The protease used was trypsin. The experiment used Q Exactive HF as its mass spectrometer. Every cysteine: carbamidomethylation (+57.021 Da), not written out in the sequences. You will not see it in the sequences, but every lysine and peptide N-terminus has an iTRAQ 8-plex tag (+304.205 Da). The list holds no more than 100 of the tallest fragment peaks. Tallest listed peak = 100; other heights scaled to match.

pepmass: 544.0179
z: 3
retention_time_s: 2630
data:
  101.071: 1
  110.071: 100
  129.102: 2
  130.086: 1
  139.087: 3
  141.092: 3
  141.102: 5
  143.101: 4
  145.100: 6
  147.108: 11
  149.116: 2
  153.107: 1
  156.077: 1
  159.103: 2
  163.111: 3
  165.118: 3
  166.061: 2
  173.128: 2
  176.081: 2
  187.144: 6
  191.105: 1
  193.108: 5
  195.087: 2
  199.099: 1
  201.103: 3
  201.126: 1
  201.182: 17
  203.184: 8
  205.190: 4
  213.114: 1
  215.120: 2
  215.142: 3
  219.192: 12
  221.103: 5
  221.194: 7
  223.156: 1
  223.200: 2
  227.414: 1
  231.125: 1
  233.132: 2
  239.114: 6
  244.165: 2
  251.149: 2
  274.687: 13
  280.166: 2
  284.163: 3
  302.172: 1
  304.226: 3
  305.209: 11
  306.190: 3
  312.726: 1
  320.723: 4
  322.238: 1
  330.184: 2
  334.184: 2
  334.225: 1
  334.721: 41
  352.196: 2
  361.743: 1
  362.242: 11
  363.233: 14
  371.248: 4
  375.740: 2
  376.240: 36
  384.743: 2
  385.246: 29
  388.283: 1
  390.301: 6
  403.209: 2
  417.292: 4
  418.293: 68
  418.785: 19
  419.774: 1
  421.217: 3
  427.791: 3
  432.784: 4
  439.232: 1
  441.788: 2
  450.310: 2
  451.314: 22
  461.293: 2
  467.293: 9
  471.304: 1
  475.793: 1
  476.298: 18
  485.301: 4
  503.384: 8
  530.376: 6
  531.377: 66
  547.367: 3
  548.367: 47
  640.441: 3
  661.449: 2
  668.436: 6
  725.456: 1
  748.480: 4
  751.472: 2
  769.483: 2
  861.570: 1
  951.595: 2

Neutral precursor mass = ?
It comes to 1629.032 Da, via (m/z − 1.00728) × 3.

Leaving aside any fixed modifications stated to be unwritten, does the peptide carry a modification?
No modification to report.

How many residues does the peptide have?
Length: 9 residues.

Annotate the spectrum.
{"451.314": "y1", "548.367": "y2", "274.687": "y2^2+", "661.449": "y3", "748.480": "y4", "861.570": "y5", "418.293": "b1", "531.377": "b2", "668.436": "b3", "334.721": "b3^2+", "769.483": "b4", "385.246": "b4^2+", "441.788": "b5^2+", "485.301": "b6^2+", "751.472": "b4-H2O", "376.240": "b4-H2O^2+", "432.784": "b5-H2O^2+", "951.595": "b6-H2O", "476.298": "b6-H2O^2+", "390.301": "a1", "503.384": "a2", "640.441": "a3", "221.103": "internal-HT-H2O", "223.156": "internal-IH-CO", "239.114": "internal-HT", "251.149": "internal-IH", "334.184": "internal-IHT-H2O", "352.196": "internal-IHT", "110.071": "imm(H)", "305.209": "tag ion"}

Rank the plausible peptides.
* LIHTLSLPK (99%)

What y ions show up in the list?
y1, y2, y3, y4 and y5.